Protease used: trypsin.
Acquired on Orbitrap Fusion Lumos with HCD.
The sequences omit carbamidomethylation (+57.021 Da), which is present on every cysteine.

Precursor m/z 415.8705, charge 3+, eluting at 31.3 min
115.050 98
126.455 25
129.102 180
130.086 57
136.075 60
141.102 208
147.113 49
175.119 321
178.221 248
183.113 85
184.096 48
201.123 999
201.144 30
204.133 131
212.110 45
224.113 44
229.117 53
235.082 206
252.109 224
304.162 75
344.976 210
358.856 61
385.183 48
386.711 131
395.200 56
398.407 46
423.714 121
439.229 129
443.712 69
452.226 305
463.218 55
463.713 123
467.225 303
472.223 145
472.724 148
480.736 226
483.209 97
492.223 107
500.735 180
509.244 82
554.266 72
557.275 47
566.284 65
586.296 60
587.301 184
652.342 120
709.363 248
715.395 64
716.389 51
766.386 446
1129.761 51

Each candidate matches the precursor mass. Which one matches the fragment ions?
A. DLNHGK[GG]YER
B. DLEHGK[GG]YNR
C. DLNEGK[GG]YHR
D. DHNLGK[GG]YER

A
How many b and y ions match? 8 for A, 4 for B, 4 for C and 5 for D.

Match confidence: 0.99
Explained peaks: y1 175.119, y2 304.162, y3 467.225, y4 709.363, y5 766.386, y6²⁺ 452.226, y7²⁺ 509.244, b2 229.117, y6-NH3²⁺ 443.712, y7-NH3²⁺ 500.735, y8-NH3²⁺ 557.275, b7-NH3²⁺ 463.218, a2 201.123, internal NH-CO 224.113, internal NH 252.109, immonium Y 136.075